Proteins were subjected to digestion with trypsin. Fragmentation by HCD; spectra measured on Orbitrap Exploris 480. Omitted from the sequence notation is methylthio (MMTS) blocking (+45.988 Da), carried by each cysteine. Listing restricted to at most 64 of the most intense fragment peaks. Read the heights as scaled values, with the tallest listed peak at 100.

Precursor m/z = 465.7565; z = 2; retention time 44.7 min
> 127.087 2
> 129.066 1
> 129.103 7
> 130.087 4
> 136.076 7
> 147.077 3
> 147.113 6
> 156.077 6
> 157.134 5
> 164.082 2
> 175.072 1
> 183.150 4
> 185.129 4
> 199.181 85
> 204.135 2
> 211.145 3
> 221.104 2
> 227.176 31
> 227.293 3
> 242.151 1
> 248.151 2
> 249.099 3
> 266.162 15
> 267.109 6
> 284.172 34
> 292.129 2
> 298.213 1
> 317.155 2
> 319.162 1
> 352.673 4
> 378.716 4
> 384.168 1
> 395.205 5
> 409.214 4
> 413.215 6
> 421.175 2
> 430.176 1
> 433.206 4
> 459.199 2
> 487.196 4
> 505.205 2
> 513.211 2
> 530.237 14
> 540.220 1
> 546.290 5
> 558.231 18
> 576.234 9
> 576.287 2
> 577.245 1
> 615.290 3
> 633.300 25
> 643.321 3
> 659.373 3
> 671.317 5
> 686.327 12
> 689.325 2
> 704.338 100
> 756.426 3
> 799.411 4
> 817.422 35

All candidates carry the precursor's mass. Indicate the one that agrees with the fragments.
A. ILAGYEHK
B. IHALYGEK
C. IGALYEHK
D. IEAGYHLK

Choice A (ILAGYEHK).

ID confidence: 99%
Annotation: y1 +K 147.11 | y2 +H 284.17 | y3 +E 413.22 | y5 +GY 633.30 | y5++ 317.16 | y6 +A 704.34 | y6++ 352.67 | y7 +L 817.42 | y7++ 409.21 | b2 +IL 227.18 | b3 +A 298.21 | y1-H2O 129.10 | y1-NH3 130.09 | y2-H2O 266.16 | y3-H2O 395.21 | y5-H2O 615.29 | y6-H2O 686.33 | y7-H2O 799.41 | a2 199.18 | int AG 129.07 | int LA-CO 157.13 | int LA 185.13 | int LAG 242.15 | int EH-H2O 249.10 | int EH 267.11 | int AGY 292.13 | int AGYE 421.18 | int YEH 430.18 | int GYEH 487.20 | imm. Y 136.08